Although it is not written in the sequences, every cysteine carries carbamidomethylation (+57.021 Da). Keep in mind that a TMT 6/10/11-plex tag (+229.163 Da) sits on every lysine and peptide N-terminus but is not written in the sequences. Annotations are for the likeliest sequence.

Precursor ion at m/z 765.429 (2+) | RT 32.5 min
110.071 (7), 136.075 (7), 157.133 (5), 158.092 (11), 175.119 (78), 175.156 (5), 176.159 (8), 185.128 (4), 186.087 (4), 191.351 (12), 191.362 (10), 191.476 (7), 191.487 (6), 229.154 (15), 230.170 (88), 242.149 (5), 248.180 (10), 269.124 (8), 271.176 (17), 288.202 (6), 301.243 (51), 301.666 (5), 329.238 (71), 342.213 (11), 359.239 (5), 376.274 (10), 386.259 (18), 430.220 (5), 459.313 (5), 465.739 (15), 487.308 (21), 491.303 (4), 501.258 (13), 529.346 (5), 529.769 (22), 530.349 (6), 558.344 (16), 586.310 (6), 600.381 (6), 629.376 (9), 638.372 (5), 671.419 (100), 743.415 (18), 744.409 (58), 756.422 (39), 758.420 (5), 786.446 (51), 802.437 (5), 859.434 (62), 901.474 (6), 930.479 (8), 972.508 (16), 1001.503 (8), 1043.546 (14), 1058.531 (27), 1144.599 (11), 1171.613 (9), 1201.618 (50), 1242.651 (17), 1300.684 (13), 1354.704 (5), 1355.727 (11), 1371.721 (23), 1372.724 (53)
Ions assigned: y1 175.119, y2 288.202, y3 359.239, y5 529.346, y6 600.381, y7 671.419, y8 786.446, y9 901.474, y10 972.508, y11 1043.546, y12 1144.599, y13 1201.618, b1 329.238, b2 386.259, b3 487.308, b4 558.344, b5 629.376, b6 744.409, b7 859.434, b8 930.479, b9 1001.503, b10 1058.531, b11 1171.613, b12 1242.651, b13 1355.727, y1-NH3 158.092, y2-NH3 271.176, y3-NH3 342.213, a1 301.243, a3 459.313, a4 530.349, prec-H2O++ 756.422, LA-CO internal 157.133, LA internal 185.128, AGL internal 242.149, intact tag 230.170
Top hit: VGTAADDAAGLAIR (confident)
Molecular formula: C62[13C]4H113N18[15N]O22
Calculated monoisotopic mass: 1528.8412 Da
Intensity explained: 75%
Bond coverage: 13 of 13
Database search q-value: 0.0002
Order not fixed by the main ion series: none

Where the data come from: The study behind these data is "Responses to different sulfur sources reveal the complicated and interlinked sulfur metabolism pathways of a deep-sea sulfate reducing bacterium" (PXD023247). Taxonomy: Oceanidesulfovibrio marinus. Conditions of this sample: run type: fraction series; strain: CS1; material: cells. Protease for the digest: trypsin. Recorded with HCD fragmentation (instrument: Q Exactive Plus).